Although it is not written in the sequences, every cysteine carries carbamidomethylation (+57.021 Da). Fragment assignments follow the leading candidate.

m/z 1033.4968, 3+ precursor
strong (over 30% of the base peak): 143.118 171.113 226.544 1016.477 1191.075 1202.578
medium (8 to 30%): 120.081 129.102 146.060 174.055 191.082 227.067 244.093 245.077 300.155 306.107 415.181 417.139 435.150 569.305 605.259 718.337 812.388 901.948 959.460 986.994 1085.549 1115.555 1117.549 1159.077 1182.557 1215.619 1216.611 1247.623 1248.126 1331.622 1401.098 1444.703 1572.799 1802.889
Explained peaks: 569.305: y5, 812.388: y7, 959.460: y8, 1016.477: y9, 1115.555: y10, 1202.578: y11, 1331.622: y12, 1444.703: y13, 1572.799: y14, 1802.889: y16, 901.948: y16++, 986.994: y18++, 1117.549: y20++, 1191.075: y21++, 1247.623: y22++, 171.113: b2, 300.155: b3, 415.181: b4, 605.259: b5, 718.337: b6, 129.102: y1-H2O, 1159.077: y21-CH4SO++, 1182.557: y21-NH3++, 1215.619: y22-CH4SO++, 143.118: a2, 227.067: int ED-H2O, 244.093: int NE, 245.077: int ED, 306.107: int DW(kyn), 417.139: int EDW(kyn)-H2O, 435.150: int EDW(kyn), 120.081: immonium F, 1248.126: y22++ M+1
Suggested sequence: GIEDW(kyn)LFNM(ox)GITEKLESVGFNEGHVEK
Reliability: good, 90%
Also possible: none in contention
Molecular formula: C137H208N34O46S | Theoretical neutral mass: 3097.4703 Da | Cleavages seen: 17 of 26 | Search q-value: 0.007 | Source protein: Alcohol dehydrogenase, class IV (Ferpe_1767, H9UE77) | Organism: Fervidobacterium pennivorans | Observed mass: 3097.469 Da

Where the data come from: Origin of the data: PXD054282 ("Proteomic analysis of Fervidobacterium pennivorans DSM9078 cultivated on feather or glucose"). Biological source: Fervidobacterium pennivorans DSM 9078. Sample conditions: strain: DSM 9078; genome: CP003260. Proteolysis: trypsin. Instrument of acquisition: Orbitrap Exploris 480.